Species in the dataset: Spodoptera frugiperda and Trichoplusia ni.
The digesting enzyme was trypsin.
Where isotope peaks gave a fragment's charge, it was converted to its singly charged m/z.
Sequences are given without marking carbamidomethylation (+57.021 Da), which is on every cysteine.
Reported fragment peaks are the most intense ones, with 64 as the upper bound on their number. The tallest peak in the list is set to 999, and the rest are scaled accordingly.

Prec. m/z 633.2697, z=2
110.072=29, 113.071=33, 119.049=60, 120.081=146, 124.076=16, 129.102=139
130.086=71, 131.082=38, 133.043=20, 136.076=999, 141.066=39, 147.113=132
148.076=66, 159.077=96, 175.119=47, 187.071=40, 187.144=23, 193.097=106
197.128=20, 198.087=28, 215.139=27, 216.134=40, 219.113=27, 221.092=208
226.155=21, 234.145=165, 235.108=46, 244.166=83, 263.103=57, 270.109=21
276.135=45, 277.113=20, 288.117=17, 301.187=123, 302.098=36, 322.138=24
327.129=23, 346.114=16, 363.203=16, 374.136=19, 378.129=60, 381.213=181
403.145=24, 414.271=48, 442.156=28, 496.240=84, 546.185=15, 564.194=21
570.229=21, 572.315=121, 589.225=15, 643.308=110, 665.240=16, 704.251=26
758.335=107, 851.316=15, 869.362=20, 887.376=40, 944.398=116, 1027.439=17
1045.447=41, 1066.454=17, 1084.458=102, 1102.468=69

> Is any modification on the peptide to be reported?
Negative.

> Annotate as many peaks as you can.
y1 +K 147.113; y2 +S 234.145; y3 +F 381.213; y4 +D 496.240; y5 +F 643.308; y6 +D 758.335; y7 +E 887.376; y8 +G 944.398; y9 +T 1045.447; y10 +G 1102.468; b2 +YG 221.092; b3 +T 322.138; y1-H2O 129.102; y1-NH3 130.086; y2-H2O 216.134; y3-H2O 363.203; y7-H2O 869.362; y9-H2O 1027.439; y10-H2O 1084.458; a2 193.097; GT-CO internal 131.082; GT-H2O internal 141.066; GT internal 159.077; GE internal 187.071; FS internal 235.108; DF internal 263.103; TGE-H2O internal 270.109; TGE internal 288.117; GED internal 302.098; DFD internal 378.129; TGED internal 403.145; Imm-F 120.081; Imm-Y 136.076

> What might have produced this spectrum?
1. YGTGEDFDFSK [0.99]

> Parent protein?
Rab GDP dissociation inhibitor (LOC118263272, A0A2H1WXM1, Spodoptera frugiperda), residues 423 to 433.

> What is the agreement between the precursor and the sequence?
The m/z should be 633.2697 in theory, so the error is 0.0 ppm.

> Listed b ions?
b2 and b3.